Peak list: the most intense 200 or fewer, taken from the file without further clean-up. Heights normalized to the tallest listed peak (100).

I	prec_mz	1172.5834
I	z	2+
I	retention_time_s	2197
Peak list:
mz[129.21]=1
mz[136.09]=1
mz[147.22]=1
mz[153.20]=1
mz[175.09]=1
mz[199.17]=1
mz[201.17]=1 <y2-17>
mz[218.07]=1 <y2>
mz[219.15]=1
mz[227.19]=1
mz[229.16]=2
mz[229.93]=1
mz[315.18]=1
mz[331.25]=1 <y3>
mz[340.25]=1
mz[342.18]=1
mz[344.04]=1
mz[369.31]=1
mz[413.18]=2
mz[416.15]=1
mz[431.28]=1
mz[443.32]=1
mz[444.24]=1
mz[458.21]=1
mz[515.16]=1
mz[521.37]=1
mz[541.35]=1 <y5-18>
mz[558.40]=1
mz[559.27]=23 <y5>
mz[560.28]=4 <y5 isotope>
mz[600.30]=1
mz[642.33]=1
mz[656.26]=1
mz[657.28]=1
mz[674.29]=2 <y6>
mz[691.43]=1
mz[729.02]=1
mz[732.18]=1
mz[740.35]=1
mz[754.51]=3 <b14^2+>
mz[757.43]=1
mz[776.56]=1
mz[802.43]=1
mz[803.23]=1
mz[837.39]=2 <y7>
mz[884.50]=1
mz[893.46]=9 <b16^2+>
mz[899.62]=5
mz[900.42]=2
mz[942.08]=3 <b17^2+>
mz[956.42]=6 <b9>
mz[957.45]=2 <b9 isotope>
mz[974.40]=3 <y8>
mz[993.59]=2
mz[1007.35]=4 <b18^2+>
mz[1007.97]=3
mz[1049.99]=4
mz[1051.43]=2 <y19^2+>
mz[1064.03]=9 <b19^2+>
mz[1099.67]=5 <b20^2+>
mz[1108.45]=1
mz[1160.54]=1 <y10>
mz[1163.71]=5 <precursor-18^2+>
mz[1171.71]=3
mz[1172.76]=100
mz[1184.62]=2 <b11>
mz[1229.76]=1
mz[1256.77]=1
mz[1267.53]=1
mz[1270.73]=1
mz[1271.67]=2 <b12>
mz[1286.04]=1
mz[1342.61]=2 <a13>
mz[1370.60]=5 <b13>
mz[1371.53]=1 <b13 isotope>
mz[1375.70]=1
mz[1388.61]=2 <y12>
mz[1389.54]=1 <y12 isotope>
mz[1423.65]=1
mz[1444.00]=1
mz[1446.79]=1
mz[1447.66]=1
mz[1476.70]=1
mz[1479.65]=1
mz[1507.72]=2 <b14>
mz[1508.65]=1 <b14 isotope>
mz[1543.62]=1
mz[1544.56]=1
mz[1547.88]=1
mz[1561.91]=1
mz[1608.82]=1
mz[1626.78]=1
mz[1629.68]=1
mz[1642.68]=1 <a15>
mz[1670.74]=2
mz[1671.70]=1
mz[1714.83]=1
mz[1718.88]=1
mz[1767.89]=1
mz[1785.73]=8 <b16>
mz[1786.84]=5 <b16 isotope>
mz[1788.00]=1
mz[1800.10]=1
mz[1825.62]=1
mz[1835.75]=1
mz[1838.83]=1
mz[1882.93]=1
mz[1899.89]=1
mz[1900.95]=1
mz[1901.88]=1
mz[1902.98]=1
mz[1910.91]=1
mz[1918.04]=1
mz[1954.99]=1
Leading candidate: IETGVRQGDEVSVHYDPMIAK
Confidence: 99%
Other contenders: -
Elemental formula: C101H162N28O34S; Monoisotopic mass: 2343.1529 Da; Precursor mass error: -0.3 ppm; Intensity explained: 42%; Bond coverage: 12 of 20; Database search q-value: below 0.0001

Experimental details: The protease here was trypsin. How were the spectra acquired? On Orbitrap Fusion, using HCD. Fragment tolerance: 0.5 m/z.